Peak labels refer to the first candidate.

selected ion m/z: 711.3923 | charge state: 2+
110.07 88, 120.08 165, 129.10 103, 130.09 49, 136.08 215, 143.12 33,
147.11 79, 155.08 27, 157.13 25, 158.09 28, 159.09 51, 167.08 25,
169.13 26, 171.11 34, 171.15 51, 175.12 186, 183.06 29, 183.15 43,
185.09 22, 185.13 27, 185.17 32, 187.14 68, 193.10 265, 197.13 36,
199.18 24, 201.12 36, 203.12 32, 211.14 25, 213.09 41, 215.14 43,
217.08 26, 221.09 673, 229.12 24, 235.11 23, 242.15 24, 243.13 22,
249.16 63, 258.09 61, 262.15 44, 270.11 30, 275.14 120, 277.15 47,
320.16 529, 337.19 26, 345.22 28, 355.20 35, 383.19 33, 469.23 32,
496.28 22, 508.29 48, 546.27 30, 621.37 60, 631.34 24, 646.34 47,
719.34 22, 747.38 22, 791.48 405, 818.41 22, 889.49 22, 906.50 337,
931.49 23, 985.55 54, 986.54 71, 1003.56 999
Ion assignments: 175.12 -> y1, 345.22 -> y3, 508.29 -> y4, 621.37 -> y5, 791.48 -> y7, 906.50 -> y8, 1003.56 -> y9, 221.09 -> b2, 320.16 -> b3, 158.09 -> y1-NH3, 986.54 -> y9-NH3, 193.10 -> a2, 143.12 -> internal GI-CO, 169.13 -> internal VP-CO, 171.11 -> internal GI, 185.09 -> internal PN[+0.9840]-CO, 197.13 -> internal VP, 213.09 -> internal PN[+0.9840], 249.16 -> internal LY-CO, 270.11 -> internal PN[+0.9840]G, 277.15 -> internal LY, 383.19 -> internal PN[+0.9840]GI, 496.28 -> internal PN[+0.9840]GIL, 136.08 -> imm Y
Likeliest peptide: GYVVPN[+0.9840]GILYGIR (prob. 99%)
Modifications: deamidation on N6 | Elemental formula: C67H104N16O18 | Calculated mass: 1420.7715 Da | Intensity explained: 71% | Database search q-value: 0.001 | Precursor neutral mass: 1420.770 Da

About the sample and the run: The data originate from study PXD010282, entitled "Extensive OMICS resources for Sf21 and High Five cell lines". The study covers Spodoptera frugiperda and Trichoplusia ni. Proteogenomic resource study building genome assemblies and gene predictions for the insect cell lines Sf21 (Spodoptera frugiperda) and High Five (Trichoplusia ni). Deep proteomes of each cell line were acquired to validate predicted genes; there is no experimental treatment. Protein digestion was performed with trypsin. Fragment m/z values are singly charged equivalents where a charge could be assigned, and as recorded otherwise.